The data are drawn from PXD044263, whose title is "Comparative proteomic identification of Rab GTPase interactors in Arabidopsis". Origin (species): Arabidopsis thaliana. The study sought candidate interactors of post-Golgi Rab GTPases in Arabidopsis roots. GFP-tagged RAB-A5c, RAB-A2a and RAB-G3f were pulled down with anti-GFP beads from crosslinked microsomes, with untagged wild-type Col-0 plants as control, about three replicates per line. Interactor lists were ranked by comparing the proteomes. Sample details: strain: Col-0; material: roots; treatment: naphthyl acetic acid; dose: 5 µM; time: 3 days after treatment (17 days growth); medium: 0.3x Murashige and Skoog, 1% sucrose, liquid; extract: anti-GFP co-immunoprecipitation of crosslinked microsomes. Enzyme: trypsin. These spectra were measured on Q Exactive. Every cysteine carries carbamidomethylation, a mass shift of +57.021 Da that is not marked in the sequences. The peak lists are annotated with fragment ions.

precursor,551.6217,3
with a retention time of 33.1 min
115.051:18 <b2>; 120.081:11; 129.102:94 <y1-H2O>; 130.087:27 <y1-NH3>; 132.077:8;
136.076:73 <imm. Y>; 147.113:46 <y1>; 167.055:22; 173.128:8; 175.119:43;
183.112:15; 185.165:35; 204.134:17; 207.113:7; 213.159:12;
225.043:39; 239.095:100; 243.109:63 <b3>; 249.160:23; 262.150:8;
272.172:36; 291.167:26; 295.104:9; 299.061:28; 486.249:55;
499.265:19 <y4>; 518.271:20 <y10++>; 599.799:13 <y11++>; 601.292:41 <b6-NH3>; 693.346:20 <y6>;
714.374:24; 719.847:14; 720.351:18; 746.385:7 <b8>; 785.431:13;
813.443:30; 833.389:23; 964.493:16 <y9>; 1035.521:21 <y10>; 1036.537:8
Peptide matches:
  GGQVIYAGTLGHHSQK (confidence 99%)
PTMs: none | Formula: C72H113N23O22 | Calculated mass: 1651.8431 Da | Error: +0.1 ppm | Bonds covered: 9 of 15 | From protein: ABC transporter G family member 34 (ABCG34, Q7PC87) | Observed mass: 1651.843 Da | Residues whose order the peaks leave open: V4-I5, T9-L10, G11-H12, H13-Q15